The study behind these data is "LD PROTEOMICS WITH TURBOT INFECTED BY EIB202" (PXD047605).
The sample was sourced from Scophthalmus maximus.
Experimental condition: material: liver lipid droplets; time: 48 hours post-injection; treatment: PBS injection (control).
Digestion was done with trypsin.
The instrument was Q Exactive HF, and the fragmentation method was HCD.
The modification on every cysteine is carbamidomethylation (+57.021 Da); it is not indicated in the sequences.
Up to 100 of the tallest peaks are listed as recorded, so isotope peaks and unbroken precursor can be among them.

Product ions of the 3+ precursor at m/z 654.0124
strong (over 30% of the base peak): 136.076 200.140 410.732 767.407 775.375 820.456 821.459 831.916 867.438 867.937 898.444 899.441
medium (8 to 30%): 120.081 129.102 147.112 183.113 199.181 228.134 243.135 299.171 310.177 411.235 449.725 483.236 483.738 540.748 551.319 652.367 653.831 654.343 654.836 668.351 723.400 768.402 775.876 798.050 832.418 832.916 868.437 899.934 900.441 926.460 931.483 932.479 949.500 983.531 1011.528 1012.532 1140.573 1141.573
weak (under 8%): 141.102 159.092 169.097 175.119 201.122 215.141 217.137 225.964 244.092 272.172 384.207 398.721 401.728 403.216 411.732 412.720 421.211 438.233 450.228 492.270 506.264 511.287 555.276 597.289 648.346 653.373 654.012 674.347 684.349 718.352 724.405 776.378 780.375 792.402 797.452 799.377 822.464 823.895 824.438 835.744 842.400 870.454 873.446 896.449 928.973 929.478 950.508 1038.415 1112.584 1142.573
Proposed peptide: VN(+0.98)GRPLEMIEPATLQYK
P(correct): 90%
PTMs: deamidation on N2; Backbone bonds with an ion: 10 of 16; Observed mass: 1959.015 Da
Labelled peaks: 147.112 = y(1); 310.177 = y(2); 438.233 = y(3); 551.319 = y(4); 652.367 = y(5); 723.400 = y(6); 820.456 = y(7); 410.732 = y(7)(2+); 949.500 = y(8); 767.407 = b(7); 384.207 = b(7)(2+); 898.444 = b(8); 449.725 = b(8)(2+); 1011.528 = b(9); 506.264 = b(9)(2+); 1140.573 = b(10); 129.102 = y(1)-H2O; 421.211 = y(3)-NH3; 401.728 = y(7)-H2O(2+); 931.483 = y(8)-H2O; 870.454 = a(8); 983.531 = a(9); 1112.584 = a(10); 648.346 = parent-NH3(3+); 654.012 = parent(3+); 141.102 = internal-PA-CO; 169.097 = internal-PA; 215.141 = internal-TL; 243.135 = internal-LE; 511.287 = internal-PATLQ; 674.347 = internal-PATLQY; 136.076 = imm Y; 411.235 = y(7)(2+) iso1; 450.228 = b(8)(2+) iso1; 653.373 = y(5) iso1; 724.405 = y(6) iso1; 821.459 = y(7) iso1; 822.464 = y(7) iso2; 899.441 = b(8) iso1; 900.441 = b(8) iso2; 932.479 = y(8)-H2O iso1; 950.508 = y(8) iso1; 1012.532 = b(9) iso1; 1141.573 = b(10) iso1; 1142.573 = b(10) iso2